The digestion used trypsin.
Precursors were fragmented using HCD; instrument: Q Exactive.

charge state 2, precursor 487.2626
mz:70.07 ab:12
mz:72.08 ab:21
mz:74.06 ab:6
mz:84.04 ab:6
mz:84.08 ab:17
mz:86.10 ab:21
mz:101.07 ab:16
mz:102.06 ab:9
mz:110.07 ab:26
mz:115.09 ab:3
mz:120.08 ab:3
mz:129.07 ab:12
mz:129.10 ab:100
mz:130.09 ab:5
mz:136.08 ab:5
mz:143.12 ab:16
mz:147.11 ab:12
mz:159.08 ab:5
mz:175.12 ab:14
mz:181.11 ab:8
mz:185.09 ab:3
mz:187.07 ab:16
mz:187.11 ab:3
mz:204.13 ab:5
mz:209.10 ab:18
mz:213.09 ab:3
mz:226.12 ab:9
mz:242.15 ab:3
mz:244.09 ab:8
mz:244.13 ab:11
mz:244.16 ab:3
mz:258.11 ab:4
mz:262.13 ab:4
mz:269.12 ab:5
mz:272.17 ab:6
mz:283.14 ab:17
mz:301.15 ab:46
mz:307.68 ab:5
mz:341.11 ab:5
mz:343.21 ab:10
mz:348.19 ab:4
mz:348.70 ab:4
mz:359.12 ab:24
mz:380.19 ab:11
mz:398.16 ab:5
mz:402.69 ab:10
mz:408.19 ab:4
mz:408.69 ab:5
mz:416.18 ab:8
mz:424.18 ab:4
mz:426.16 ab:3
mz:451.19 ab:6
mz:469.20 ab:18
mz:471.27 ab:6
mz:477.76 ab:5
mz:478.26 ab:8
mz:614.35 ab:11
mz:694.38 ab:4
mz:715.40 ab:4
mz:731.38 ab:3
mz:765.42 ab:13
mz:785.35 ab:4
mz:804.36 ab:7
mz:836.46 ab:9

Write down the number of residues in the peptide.
It contains 9 residues.

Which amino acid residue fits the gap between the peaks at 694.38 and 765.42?
The observed gap, 71.04, agrees with the residue mass of alanine (A), 71.04.

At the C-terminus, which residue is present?
R (arginine).

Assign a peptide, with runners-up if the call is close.
HAAFLATSR [99%]

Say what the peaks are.
- 175.12: y1
- 694.38: y6
- 765.42: y7
- 836.46: y8
- 209.10: b2
- 262.13: b3-H2O
- 181.11: a2
- 478.26: p-H2O^2
- 74.06: imm. T
- 86.10: imm. L/I
- 110.07: imm. H
- 120.08: imm. F

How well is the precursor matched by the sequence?
Calc. m/z 487.2643, error -3.6 ppm.

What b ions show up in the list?
b2.